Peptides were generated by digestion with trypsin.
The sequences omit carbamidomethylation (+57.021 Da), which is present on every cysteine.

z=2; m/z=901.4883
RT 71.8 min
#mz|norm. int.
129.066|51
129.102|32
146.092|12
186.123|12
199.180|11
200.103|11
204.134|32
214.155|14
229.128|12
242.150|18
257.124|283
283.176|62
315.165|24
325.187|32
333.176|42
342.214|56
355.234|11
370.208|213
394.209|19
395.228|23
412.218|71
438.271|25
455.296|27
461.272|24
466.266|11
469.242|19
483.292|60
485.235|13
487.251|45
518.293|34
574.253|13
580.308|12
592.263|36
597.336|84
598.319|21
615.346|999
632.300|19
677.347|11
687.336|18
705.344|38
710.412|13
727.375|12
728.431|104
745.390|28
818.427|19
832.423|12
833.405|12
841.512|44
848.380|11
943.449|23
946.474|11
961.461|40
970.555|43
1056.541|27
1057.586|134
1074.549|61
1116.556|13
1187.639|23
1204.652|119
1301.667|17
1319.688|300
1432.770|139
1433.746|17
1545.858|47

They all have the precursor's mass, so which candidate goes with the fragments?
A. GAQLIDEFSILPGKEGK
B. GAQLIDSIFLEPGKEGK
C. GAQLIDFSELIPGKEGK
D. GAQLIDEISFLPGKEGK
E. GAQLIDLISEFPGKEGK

C.

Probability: 99%
Labelled peaks: 129.07 (b2) | 129.10 (y1-H2O) | 186.12 (y2-H2O) | 200.10 (int AQ) | 204.13 (y2) | 214.16 (int QL-CO) | 229.13 (a3) | 242.15 (int QL) | 257.12 (b3) | 283.18 (int PGK) | 315.17 (y3-H2O) | 333.18 (y3) | 342.21 (a4) | 355.23 (int QLI) | 370.21 (b4) | 412.22 (int PGKE) | 455.30 (a5) | 461.27 (y4) | 466.27 (b5-NH3) | 469.24 (int PGKEG) | 483.29 (b5) | 518.29 (y5) | 580.31 (b6-H2O) | 597.34 (y6-H2O) | 598.32 (b6) | 615.35 (y6) | 710.41 (y7-H2O) | 727.38 (b7-H2O) | 728.43 (y7) | 745.39 (b7) | 832.42 (b8) | 841.51 (y8) | 943.45 (b9-H2O) | 961.46 (b9) | 970.56 (y9) | 1056.54 (b10-H2O) | 1057.59 (y10) | 1074.55 (b10) | 1187.64 (b11) | 1204.65 (y11) | 1301.67 (y12-H2O) | 1319.69 (y12) | 1432.77 (y13) | 1545.86 (y14)